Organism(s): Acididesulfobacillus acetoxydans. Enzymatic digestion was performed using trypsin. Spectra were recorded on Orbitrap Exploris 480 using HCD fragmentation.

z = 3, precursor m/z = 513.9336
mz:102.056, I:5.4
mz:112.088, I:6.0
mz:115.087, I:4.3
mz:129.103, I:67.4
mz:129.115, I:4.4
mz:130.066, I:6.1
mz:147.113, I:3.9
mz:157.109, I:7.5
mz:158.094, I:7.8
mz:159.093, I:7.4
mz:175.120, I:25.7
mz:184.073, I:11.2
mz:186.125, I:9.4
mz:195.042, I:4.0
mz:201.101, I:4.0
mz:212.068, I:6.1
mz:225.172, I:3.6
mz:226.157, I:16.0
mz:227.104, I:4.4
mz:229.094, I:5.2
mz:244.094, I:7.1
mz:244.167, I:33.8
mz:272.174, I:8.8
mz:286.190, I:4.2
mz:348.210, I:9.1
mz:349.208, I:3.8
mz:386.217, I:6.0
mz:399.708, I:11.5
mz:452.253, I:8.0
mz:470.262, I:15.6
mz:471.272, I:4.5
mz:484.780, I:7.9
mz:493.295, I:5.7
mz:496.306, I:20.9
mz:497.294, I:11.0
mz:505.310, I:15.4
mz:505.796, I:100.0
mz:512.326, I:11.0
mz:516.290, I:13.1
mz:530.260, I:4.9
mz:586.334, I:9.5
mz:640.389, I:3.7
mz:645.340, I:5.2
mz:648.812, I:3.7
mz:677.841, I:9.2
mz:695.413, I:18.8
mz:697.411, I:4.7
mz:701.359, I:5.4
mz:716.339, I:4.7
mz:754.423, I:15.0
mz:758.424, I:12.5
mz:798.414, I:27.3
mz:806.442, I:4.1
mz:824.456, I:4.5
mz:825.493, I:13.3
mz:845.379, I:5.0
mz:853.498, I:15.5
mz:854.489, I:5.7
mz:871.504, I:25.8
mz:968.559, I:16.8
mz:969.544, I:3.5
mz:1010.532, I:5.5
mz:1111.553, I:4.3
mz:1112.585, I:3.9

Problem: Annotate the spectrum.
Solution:
mz,ion
147.11,y1 +K
244.17,y2 +P
470.26,y4 +PE
695.41,y6 +PK
348.21,y6 2+
824.46,y7 +E
1010.53,y8 +W
677.84,y11 2+ +DQT
186.13,b2 +GK
530.26,b5 +DQT
716.34,b6 +W
845.38,b7 +E
648.81,b11 2+
129.10,y1-H2O
226.16,y2-H2O
452.25,y4-H2O
806.44,y7-H2O
102.06,immonium E
159.09,immonium W

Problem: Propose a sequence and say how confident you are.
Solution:
1) GKDQTWEPKPEPK: secure, 99%
Likely also present: NNPDSLNPR/2 at m/z 513.75, with y1 175.12, b2 229.09, y2 272.17, y3 386.22, y5 586.33, y6 701.36, y7 798.41